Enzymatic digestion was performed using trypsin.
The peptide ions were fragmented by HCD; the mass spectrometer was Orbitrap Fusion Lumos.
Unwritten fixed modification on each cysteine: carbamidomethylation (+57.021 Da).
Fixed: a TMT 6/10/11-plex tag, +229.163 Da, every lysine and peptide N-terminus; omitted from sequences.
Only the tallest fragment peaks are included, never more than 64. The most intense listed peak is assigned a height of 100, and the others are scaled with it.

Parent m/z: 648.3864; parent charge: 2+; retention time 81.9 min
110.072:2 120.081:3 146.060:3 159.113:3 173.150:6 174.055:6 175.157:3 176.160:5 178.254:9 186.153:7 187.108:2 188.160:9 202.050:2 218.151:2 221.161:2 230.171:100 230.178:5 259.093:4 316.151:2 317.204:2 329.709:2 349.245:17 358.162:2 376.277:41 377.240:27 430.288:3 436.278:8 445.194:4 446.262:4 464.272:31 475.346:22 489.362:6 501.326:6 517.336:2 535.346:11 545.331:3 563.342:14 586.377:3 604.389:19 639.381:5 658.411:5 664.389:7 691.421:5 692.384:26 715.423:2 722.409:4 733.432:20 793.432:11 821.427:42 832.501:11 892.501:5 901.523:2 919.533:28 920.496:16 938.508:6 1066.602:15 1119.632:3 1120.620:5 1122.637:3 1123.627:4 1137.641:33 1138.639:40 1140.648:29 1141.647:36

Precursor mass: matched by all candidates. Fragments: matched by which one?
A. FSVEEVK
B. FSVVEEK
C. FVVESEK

Option A.

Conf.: very strong
Fragment matches: 120.081 = immonium F; 159.113 = internal-SV-CO; 187.108 = internal-SV; 230.171 = cleaved tag; 259.093 = internal-EE; 316.151 = internal-SVE; 349.245 = a1; 358.162 = internal-VEE; 376.277 = y1; 377.240 = b1; 436.278 = a2; 445.194 = internal-SVEE; 446.262 = b2-H2O; 464.272 = b2; 475.346 = y2; 535.346 = a3; 545.331 = b3-H2O; 563.342 = b3; 586.377 = y3-H2O; 604.389 = y3; 639.381 = precursor-H2O++; 664.389 = a4; 692.384 = b4; 715.423 = y4-H2O; 733.432 = y4; 793.432 = a5; 821.427 = b5; 832.501 = y5; 892.501 = a6; 901.523 = y6-H2O; 919.533 = y6; 920.496 = b6